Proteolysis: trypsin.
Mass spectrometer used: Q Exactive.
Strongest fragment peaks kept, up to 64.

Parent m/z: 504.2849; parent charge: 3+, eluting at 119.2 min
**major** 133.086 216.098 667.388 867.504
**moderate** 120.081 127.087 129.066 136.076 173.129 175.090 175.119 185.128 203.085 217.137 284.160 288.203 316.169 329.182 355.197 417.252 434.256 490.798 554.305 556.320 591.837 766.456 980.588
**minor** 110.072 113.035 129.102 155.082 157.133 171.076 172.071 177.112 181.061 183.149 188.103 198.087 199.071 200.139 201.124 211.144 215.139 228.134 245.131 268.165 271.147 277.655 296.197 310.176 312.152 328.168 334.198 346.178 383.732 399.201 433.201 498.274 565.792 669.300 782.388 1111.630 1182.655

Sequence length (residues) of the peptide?
The peptide has 13 residues.

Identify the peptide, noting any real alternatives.
TNIAMLTVLHEIR, high, 99%

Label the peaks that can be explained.
imm. H = 110.072, internal IA-CO = 157.133, internal TV-CO = 173.129, internal AM-CO = 175.090, y1 = 175.119, internal IA = 185.128, a2 = 188.103, b2-H2O = 198.087, b2-NH3 = 199.071, internal NI-CO = 200.139, internal TV = 201.124, internal AM = 203.085, internal LT = 215.139, b2 = 216.098, internal ML-CO = 217.137, internal NI = 228.134, internal ML = 245.131, y4^2 = 277.655, y2 = 288.203, b3-NH3 = 312.152, internal IAM = 316.169, internal MLT-H2O = 328.168, b3 = 329.182, y5^2 = 334.198, internal MLT = 346.178, y6^2 = 383.732, y7^2 = 434.256, y8^2 = 490.798, y4 = 554.305, y9^2 = 556.320, y10^2 = 591.837, y5 = 667.388, y6 = 766.456, y7 = 867.504, y8 = 980.588, y9 = 1111.630, y10 = 1182.655

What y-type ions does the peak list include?
y1, y2, y4, y5, y6, y7, y8, y9 and y10.

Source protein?
Activating signal cointegrator 1 complex subunit 3 (ASCC3, Q8N3C0, Homo sapiens), residues 506 to 518.

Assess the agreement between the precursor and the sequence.
We calculate m/z 504.2852, so the error is -0.6 ppm.

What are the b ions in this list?
b2 and b3.